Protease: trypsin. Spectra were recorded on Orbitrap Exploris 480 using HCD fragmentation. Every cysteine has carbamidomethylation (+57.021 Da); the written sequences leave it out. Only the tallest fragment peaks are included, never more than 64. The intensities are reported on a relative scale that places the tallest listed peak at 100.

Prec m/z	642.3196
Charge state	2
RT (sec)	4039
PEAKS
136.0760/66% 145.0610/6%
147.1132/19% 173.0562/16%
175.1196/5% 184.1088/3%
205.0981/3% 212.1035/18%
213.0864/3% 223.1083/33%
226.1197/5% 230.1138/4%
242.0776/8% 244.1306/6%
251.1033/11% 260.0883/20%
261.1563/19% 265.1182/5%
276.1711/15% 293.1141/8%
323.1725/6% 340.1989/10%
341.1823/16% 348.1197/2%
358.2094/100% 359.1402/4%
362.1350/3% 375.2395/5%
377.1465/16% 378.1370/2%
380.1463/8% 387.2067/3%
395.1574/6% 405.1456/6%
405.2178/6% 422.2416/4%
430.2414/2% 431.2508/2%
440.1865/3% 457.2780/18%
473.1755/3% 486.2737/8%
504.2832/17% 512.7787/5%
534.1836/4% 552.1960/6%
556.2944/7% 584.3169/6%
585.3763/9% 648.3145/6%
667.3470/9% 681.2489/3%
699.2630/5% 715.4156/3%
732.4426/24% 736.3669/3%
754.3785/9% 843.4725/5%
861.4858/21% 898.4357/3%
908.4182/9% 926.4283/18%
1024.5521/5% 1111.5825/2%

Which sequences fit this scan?
GDSYEFKVPNK
Confidence: high
Lower-ranked matches: n/a

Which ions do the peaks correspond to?
Y immonium (136.0760), a2 (145.0610), y1 (147.1132), b2 (173.0562), internal PN-CO (184.1088), internal PN (212.1035), internal SY-CO (223.1083), b3-H2O (242.0776), y2-NH3 (244.1306), internal SY (251.1033), b3 (260.0883), y2 (261.1563), internal YE-CO (265.1182), internal FK (276.1711), internal YE (293.1141), y3-H2O (340.1989), y3-NH3 (341.1823), y3 (358.2094), internal SYE-H2O (362.1350), internal FKV (375.2395), internal SYE (380.1463), internal EFK-H2O (387.2067), b4-H2O (405.1456), internal EFK (405.2178), y7-H2O 2+ (422.2416), y7 2+ (431.2508), internal YEF (440.1865), y4 (457.2780), internal EFKV (504.2832), y8 2+ (512.7787), b5-H2O (534.1836), b5 (552.1960), y9 2+ (556.2944), y5 (585.3763), b6-H2O (681.2489), b6 (699.2630), y6-NH3 (715.4156), y6 (732.4426), y7-H2O (843.4725), y7 (861.4858), a8 (898.4357), b8-H2O (908.4182), b8 (926.4283), y8 (1024.5521), y9 (1111.5825)